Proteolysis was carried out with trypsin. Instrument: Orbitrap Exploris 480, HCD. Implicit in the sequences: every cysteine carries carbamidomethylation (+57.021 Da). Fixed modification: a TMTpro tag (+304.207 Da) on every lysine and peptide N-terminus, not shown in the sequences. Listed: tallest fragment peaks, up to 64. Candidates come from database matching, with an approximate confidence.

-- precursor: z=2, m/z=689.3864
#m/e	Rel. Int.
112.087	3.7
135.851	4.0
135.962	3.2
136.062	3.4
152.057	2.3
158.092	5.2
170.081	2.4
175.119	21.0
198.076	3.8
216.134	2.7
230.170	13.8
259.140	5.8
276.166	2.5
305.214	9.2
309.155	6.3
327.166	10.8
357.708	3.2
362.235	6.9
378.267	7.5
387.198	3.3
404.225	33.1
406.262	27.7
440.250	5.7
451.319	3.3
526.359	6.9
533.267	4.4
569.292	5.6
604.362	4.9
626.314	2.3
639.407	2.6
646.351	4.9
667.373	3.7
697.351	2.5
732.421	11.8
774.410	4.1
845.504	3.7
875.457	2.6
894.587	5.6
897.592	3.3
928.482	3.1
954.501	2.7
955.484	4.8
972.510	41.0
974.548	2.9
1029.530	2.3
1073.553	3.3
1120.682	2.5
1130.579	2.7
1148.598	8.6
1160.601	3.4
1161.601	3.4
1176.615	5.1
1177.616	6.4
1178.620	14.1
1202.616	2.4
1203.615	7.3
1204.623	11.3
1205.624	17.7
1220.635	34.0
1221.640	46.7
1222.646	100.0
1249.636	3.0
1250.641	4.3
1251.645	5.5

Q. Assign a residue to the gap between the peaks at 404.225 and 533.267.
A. Taking the difference yields 129.042, in agreement with glutamate (E), residue mass 129.043.

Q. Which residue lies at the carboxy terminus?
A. R, that is, arginine.

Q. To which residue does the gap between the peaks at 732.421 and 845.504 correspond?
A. Here the gap is 113.083, a match for leucine or isoleucine (L/I) with its residue mass of 113.084.

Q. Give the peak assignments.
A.
175.119: y1
276.166: y2
404.225: y4
533.267: y5
646.351: y6
774.410: y7
875.457: y8
972.510: y9
406.262: b1
604.362: b3
732.421: b4
845.504: b5
974.548: b6
158.092: y1-17
259.140: y2-17
387.198: y4-17
954.501: y9-18
955.484: y9-17
378.267: a1
309.155: int(PTQ-18)
327.166: int(PTQ)
440.250: int(PTQL)
569.292: int(PTQLE)
626.314: int(PTQLEG)
112.087: imm R-17
305.214: cleaved tag

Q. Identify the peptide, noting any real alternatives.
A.
1) TPTQLEGATR | high, 99%

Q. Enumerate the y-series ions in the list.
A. y1, y2, y4, y5, y6, y7, y8 and y9.